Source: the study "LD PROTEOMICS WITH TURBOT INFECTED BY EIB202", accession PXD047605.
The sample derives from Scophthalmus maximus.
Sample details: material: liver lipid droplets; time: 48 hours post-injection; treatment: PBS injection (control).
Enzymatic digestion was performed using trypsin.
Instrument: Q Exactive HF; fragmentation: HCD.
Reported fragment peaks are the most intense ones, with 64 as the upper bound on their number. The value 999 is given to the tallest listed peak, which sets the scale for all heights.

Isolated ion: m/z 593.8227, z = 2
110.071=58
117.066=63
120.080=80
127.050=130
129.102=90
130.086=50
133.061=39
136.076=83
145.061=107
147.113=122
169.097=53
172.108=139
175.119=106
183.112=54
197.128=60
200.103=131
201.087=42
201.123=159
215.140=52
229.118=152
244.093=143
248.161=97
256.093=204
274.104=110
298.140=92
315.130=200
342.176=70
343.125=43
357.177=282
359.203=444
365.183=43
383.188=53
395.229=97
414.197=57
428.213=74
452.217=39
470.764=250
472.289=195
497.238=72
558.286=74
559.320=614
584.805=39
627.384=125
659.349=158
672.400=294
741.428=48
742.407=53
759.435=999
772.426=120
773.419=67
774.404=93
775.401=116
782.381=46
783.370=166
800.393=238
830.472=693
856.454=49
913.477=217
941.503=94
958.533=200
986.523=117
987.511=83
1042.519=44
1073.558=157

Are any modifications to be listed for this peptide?
No, none to report.

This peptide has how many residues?
Number of residues: 11.

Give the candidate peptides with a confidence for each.
* LDQASLSLPSR | confident, 99%

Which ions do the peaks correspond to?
[(759.435, "y7"), (830.472, "y8"), (559.320, "y5"), (359.203, "y3"), (672.400, "y6"), (357.177, "b3"), (470.764, "y9-18^2+"), (958.533, "y9"), (315.130, "DQA internal"), (472.289, "y4"), (201.123, "a2"), (1073.558, "y10"), (229.118, "b2"), (244.093, "DQ internal"), (172.108, "QA-28 internal"), (200.103, "QA internal"), (175.119, "y1"), (941.503, "y9-17"), (428.213, "b4"), (497.238, "b5-18"), (342.176, "y3-17"), (742.407, "y7-17"), (741.428, "y7-18")]

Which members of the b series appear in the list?
b2, b3 and b4.

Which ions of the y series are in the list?
y1, y3, y4, y5, y6, y7, y8, y9 and y10.

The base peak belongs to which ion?
m/z 759.435: y7, the last 7 residues (SLSLPSR), charge 1+.

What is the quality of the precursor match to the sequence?
The calculated m/z is 593.8250, so the error is -3.8 ppm.